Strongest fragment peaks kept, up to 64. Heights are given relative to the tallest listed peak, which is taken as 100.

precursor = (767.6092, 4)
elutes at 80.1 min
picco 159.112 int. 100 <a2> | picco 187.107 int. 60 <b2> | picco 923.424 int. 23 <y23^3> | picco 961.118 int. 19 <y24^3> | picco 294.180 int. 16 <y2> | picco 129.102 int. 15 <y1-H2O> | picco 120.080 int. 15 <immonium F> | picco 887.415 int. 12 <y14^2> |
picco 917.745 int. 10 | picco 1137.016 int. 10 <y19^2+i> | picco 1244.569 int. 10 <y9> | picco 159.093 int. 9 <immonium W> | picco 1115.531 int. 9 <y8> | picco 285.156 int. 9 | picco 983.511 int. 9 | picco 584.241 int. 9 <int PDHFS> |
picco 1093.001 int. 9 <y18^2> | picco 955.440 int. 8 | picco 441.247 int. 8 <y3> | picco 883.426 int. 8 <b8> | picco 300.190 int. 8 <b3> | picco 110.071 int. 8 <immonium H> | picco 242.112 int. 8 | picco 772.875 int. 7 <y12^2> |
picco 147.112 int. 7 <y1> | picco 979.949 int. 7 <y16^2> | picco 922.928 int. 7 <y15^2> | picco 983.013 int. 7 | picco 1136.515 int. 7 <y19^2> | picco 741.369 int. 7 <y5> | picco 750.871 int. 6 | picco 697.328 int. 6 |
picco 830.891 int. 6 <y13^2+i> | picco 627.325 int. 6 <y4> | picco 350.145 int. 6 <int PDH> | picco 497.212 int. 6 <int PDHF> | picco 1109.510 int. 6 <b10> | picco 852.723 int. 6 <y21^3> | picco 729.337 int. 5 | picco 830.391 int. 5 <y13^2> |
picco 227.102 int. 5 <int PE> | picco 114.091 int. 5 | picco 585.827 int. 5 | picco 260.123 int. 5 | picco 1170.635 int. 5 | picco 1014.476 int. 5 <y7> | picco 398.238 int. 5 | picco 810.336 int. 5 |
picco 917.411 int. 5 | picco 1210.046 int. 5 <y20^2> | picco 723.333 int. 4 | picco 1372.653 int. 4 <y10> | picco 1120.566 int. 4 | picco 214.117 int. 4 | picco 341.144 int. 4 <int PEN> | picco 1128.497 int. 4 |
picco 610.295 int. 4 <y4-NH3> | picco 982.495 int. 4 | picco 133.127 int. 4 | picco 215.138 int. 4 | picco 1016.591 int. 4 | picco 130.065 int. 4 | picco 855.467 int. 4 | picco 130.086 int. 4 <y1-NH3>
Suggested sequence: SVLPDHFSPENANDTAKETC[Carbamidomethyl]LNWFFK
Confidence: 99%
PTMs: carbamidomethylation on C20; Calculated monoisotopic mass: 3066.4182 Da; Error: -3.4 ppm; Share of listed intensity explained: 76%; Cleavages seen: 20 of 25; Source protein: VPS35 endosomal protein-sorting factor-like (VPS35L, Q7Z3J2); Measured neutral mass: 3066.408 Da

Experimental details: Sample organism: Homo sapiens. Digestion of the proteins employed trypsin. The technique used to fragment the peptides was HCD.